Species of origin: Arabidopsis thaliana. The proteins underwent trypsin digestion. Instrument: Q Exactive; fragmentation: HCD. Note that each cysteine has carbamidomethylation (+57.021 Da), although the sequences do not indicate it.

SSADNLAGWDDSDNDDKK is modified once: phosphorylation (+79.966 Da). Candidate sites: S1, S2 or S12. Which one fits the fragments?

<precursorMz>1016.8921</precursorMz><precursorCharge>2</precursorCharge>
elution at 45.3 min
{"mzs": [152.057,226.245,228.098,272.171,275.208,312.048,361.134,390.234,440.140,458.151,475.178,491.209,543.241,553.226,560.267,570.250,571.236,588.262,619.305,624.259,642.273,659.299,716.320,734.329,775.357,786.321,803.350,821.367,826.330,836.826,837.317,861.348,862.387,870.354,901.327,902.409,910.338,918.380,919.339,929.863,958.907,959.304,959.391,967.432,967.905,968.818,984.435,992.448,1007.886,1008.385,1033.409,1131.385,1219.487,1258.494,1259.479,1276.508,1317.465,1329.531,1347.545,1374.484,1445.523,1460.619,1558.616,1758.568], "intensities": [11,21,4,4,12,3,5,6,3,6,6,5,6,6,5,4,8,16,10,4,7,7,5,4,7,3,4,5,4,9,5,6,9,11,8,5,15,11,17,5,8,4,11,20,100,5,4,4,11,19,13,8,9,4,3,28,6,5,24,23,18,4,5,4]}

Placement on S12 fits b6 at 588.262, y11 at 1374.484 and y12 at 1445.523; placement on S2 does not. On the basis of b6 at 588.262, y11 at 1374.484 and y12 at 1445.523, the site that fits is S12, not S1. The answer is S12, corresponding to SSADNLAGWDDS[Phospho]DNDDKK.

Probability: 99%
Fragment annotation: {"228.098": "b3-H2O", "275.208": "y2", "361.134": "b4", "390.234": "y3", "458.151": "b5-NH3", "475.178": "b5", "560.267": "a6", "570.250": "b6-H2O", "571.236": "b6-NH3", "588.262": "b6", "619.305": "y5", "642.273": "b7-NH3", "659.299": "b7", "716.320": "b8", "734.329": "y6", "803.350": "y7-H3PO4", "836.826": "y14++", "901.327": "y7", "902.409": "b9", "918.380": "y8-H3PO4", "929.863": "y16++", "967.905": "prec-H3PO4++", "1007.886": "prec-H2O++", "1008.385": "prec-NH3++", "1033.409": "y9-H3PO4", "1131.385": "y9", "1219.487": "y10-H3PO4", "1276.508": "y11-H3PO4", "1317.465": "y10", "1347.545": "y12-H3PO4", "1374.484": "y11", "1445.523": "y12", "1460.619": "y13-H3PO4", "1558.616": "y13", "1758.568": "b16"}